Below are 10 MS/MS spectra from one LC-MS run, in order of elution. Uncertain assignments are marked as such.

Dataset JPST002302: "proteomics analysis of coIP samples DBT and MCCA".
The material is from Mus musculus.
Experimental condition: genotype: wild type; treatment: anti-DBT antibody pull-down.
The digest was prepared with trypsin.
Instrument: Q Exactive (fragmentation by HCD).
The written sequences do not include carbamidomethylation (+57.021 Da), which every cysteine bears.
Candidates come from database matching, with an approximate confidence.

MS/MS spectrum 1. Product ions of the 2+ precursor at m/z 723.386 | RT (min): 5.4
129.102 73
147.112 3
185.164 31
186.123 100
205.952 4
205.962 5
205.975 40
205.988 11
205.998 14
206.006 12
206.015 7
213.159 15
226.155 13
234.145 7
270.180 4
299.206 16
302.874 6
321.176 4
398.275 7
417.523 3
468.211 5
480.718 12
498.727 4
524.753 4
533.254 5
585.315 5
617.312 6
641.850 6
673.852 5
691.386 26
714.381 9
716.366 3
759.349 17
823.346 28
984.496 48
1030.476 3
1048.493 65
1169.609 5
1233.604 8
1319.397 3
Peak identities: 147.112: y1 | 234.145: y2 | 321.176: y3 | 468.211: y4 | 823.346: y7 | 1048.493: y9 | 524.753: y9(2+) | 1233.604: y11 | 617.312: y11(2+) | 673.852: y12(2+) | 213.159: b2 | 270.180: b3 | 398.275: b4 | 129.102: y1-18 | 533.254: y5-64 | 759.349: y7-64 | 984.496: y9-64 | 1030.476: y9-18 | 1169.609: y11-64 | 641.850: y12-64(2+) | 185.164: a2 | 691.386: parent-64(2+) | 714.381: parent-18(2+) | 299.206: LGK internal
Proposed peptides:
1. VLGKPKPEEM[Oxidation]SSK (confidence 0.99)
Modifications: oxidation on M10
Molecular formula: C62H108N16O21S
Calculated monoisotopic mass: 1444.7596 Da
Bonds covered: 9 of 12
Source protein: Myosin light chain 4 (Myl4, P09541)
Species: Mus musculus
Measured neutral mass: 1444.757 Da

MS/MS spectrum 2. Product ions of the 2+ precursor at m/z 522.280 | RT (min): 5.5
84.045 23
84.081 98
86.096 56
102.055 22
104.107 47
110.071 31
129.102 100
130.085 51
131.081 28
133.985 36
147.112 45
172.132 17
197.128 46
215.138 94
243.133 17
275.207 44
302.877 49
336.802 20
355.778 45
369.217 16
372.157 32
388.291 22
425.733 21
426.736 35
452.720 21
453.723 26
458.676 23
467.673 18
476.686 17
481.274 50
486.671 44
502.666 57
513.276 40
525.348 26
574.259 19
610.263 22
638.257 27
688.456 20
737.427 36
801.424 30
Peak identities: 147.112: y1 | 275.207: y2 | 388.291: y3 | 525.348: y4 | 801.424: y6 | 243.133: b2 | 129.102: y1-18 | 130.085: y1-17 | 737.427: y6-64 | 372.157: b3-18 | 638.257: b5-18 | 102.055: a1 | 215.138: a2 | 513.276: parent-18(2+) | 84.045: immonium E-18 | 84.081: immonium K-17 | 86.096: immonium L/I | 110.071: immonium H
Proposed peptides:
1. EIM[Oxidation]EHIKK (confidence 0.99)
Modifications: oxidation on M3
Molecular formula: C45H78N12O14S
Calculated monoisotopic mass: 1042.5481 Da
Bonds covered: 5 of 7
Source protein: Small ribosomal subunit protein mS25 (Mrps25, Q9D125)
Species: Mus musculus
Measured neutral mass: 1042.545 Da

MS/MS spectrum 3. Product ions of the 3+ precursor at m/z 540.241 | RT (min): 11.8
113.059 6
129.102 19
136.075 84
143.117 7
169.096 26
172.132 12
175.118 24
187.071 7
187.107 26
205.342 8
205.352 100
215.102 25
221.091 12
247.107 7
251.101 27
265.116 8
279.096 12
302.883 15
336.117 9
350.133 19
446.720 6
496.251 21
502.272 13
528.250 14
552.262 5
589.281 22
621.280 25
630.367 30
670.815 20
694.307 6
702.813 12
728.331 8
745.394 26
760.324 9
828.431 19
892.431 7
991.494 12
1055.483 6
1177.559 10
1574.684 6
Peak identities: 175.118: y1 | 502.272: y4 | 630.367: y5 | 745.394: y6 | 892.431: y7 | 446.720: y7(2+) | 1055.483: y8 | 528.250: y8(2+) | 621.280: y10(2+) | 702.813: y11(2+) | 760.324: y12(2+) | 215.102: b2 | 828.431: y7-64 | 991.494: y8-64 | 496.251: y8-64(2+) | 1177.559: y10-64 | 589.281: y10-64(2+) | 670.815: y11-64(2+) | 728.331: y12-64(2+) | 187.107: a2 | 187.071: GE internal | 221.091: YG internal | 251.101: DY-28 internal | 279.096: DY internal | 336.117: DYG internal | 350.133: YGE internal | 136.075: immonium Y
Proposed peptides:
1. VDYGEYM[Oxidation]DKNNVR (confidence 0.99)
Modifications: oxidation on M7
Molecular formula: C68H103N19O25S
Calculated monoisotopic mass: 1617.7093 Da
Bonds covered: 9 of 12
Source protein: Single-stranded DNA-binding protein, mitochondrial (Ssbp1, Q9CYR0)
Species: Mus musculus
Measured neutral mass: 1617.701 Da

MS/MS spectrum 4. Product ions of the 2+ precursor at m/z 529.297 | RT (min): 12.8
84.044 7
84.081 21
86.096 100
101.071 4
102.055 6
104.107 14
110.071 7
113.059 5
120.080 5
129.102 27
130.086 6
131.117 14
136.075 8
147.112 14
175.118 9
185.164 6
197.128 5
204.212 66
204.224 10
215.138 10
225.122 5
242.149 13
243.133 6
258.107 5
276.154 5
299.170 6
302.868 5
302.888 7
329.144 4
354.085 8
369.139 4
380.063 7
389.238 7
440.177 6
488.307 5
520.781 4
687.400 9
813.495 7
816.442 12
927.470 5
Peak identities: 147.112: y1 | 276.154: y2 | 389.238: y3 | 488.307: y4 | 687.400: y7 | 816.442: y8 | 242.149: b2 | 129.102: y1-18 | 130.086: y1-17 | 927.470: y9-17 | 225.122: b2-17 | 520.781: parent-17(2+) | 258.107: EGA internal | 299.170: GAAV internal | 329.144: EGAA internal | 84.044: immonium E-18 | 84.081: immonium K-17 | 86.096: immonium L/I | 101.071: immonium Q | 102.055: immonium E
Proposed peptides:
1. IQEGAAVLEK (confidence 0.99)
Modifications: none
Molecular formula: C46H80N12O16
Calculated monoisotopic mass: 1056.5815 Da
Bonds covered: 6 of 9
Source protein: ADP-ribosylation factor (Arf4, Q9DD04)
Species: Mus musculus
Measured neutral mass: 1056.579 Da

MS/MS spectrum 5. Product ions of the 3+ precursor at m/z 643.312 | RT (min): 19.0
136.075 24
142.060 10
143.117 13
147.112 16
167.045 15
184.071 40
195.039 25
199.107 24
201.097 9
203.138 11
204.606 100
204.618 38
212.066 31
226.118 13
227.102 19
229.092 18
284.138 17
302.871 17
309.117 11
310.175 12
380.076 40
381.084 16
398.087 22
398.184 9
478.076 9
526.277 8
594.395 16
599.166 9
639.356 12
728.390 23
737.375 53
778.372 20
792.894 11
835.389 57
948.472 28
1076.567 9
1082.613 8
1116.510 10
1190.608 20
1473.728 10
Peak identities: 147.112: y1 | 310.175: y2 | 284.138: y4(2+) | 778.372: y6 | 835.389: y7 | 948.472: y8 | 1076.567: y9 | 1190.608: y10 | 1473.728: y12 | 737.375: y12(2+) | 229.092: b2 | 792.894: y13-18(2+) | 212.066: b2-17 | 309.117: b3-17 | 201.097: a2 | 199.107: PE-28 internal | 227.102: PE internal | 526.277: PWNK internal | 639.356: PWNKL internal | 136.075: immonium Y
Proposed peptides:
1. NNPEPWNKLGPNEQYK (confidence 0.99)
Modifications: none
Molecular formula: C86H126N24O27
Calculated monoisotopic mass: 1926.9224 Da
Bonds covered: 10 of 15
Source protein: Cytochrome c oxidase subunit NDUFA4 (Ndufa4, Q62425)
Species: Mus musculus
Measured neutral mass: 1926.914 Da

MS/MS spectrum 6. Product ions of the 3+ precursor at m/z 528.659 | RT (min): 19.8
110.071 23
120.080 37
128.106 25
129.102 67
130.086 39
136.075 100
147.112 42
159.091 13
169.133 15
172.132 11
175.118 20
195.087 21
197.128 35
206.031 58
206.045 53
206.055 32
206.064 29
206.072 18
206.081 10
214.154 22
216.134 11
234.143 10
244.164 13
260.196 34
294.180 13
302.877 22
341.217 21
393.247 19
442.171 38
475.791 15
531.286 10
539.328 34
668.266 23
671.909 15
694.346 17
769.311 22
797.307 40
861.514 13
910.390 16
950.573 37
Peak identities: 175.118: y1 | 539.328: y5 | 950.573: y9 | 475.791: y9(2+) | 671.909: y13(2+) | 214.154: a2
Proposed peptides:
1. QLPPVVPVSKPGPLR (confidence 0.90)
Modifications: none
Molecular formula: C74H126N20O18
Calculated monoisotopic mass: 1582.9559 Da
Bonds covered: 4 of 14
Source protein: Telethonin (Tcap, O70548)
Species: Mus musculus
Measured neutral mass: 1582.955 Da

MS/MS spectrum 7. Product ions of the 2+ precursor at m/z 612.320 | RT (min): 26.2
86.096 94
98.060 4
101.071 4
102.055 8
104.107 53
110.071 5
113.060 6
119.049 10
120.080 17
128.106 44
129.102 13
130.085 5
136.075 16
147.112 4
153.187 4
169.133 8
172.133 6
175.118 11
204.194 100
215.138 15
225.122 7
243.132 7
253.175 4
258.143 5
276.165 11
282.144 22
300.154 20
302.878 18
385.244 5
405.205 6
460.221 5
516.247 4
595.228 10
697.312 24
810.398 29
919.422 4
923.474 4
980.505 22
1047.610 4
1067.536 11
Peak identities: no assignments
Proposed peptides: unidentified
Measured neutral mass: 1222.625 Da

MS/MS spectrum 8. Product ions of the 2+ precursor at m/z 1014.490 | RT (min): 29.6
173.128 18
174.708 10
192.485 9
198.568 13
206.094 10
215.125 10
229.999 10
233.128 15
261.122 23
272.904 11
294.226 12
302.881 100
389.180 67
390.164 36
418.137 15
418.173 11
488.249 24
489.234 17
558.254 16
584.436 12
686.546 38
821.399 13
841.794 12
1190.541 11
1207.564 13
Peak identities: no assignments
Proposed peptides: not identified
Measured neutral mass: 2026.965 Da

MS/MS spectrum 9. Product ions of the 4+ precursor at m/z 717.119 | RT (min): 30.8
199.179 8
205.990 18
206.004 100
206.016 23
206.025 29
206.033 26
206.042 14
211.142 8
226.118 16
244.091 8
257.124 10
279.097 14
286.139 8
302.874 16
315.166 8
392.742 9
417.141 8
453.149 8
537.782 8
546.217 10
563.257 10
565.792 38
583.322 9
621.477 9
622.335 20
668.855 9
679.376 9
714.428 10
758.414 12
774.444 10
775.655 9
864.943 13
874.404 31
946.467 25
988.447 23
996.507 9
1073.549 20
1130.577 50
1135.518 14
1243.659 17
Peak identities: 774.444: y7 | 1073.549: y10 | 1130.577: y11 | 565.792: y11(2+) | 1243.659: y12 | 622.335: y12(2+) | 864.943: y16(2+) | 946.467: y17(2+) | 315.166: b4 | 226.118: b3-18 | 257.124: AGGA internal
Proposed peptides:
1. GSVAGGAVYLVYDQELLGPSDKSEAALR (confidence 0.90)
Modifications: none
Molecular formula: C126H201N33O43
Calculated monoisotopic mass: 2864.4556 Da
Bonds covered: 7 of 27
Source protein: MICOS complex subunit MIC13 (Micos13, Q8R404)
Species: Mus musculus
Measured neutral mass: 2864.447 Da
Probably mixed in: LALFNPDVSWDR/2 at m/z 716.86, with 563.257: y4 | 874.404: y7 | 988.447: y8 | 1135.518: y9

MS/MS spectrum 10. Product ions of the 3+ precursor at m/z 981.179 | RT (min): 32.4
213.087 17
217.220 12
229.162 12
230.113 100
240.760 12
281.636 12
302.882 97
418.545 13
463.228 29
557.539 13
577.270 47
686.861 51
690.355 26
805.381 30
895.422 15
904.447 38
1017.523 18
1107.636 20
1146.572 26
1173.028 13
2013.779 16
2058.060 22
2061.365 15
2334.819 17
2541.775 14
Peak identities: 463.228: b4 | 577.270: b5 | 690.355: b6 | 805.381: b7 | 904.447: b8 | 1017.523: b9 | 1146.572: b10
Proposed peptides:
1. LGEYNIDVLEGGEQFIDASKIIRHPK (confidence 0.90)
Modifications: none
Molecular formula: C132H209N35O41
Calculated monoisotopic mass: 2940.5345 Da
Bonds covered: 7 of 25
Source protein: Anionic trypsin (Q29463)
Species: Bos taurus
Measured neutral mass: 2940.515 Da